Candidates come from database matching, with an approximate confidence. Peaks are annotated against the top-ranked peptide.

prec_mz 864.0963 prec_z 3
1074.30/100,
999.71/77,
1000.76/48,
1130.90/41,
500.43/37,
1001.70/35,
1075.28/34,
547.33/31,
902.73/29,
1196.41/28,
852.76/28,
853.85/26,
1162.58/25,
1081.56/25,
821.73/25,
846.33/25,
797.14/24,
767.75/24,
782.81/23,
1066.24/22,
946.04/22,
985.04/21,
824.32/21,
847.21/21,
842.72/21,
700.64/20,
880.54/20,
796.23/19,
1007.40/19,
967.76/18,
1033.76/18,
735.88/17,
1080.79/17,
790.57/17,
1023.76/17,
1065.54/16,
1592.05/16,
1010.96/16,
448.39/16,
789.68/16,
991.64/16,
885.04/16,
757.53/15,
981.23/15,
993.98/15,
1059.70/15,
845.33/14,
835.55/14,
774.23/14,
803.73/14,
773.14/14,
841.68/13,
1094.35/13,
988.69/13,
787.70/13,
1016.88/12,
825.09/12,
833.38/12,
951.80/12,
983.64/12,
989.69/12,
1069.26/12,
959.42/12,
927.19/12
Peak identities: 448.39 [y4+] | 547.33 [y5+ +V] | 902.73 [y8+ +QNL] | 999.71 [y9+ +P] | 500.43 [y9++] | 1162.58 [y10+ +Y] | 767.75 [y13++ +SD[+21.9819]F] | 824.32 [y14++ +L] | 880.54 [y15++ +L] | 946.04 [y16++ +M] | 1074.30 [y18++ +QQ] | 1130.90 [y19++ +I] | 845.33 [b14++] | 757.53 [y7-NH3+] | 1000.76 [y9+ M+1]
Assignment: SNEIQQMLLSDFYPQNLVVSSR plus a sodium ion in place of a proton (+21.982 Da), site not determined, high, 90%
Species: Trypanosoma brucei

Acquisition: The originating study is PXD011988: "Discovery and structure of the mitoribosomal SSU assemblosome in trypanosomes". This sample is of Trypanosoma brucei brucei TREU927 origin. Recorded for this sample: strain: TREU927; material: affinity-purified mitoribosomal small subunit assembly intermediate. Enzyme used for proteolysis: trypsin. What were the spectra measured on? LTQ Orbitrap Elite. Fragments were measured at unit resolution, so match them within 0.5 m/z.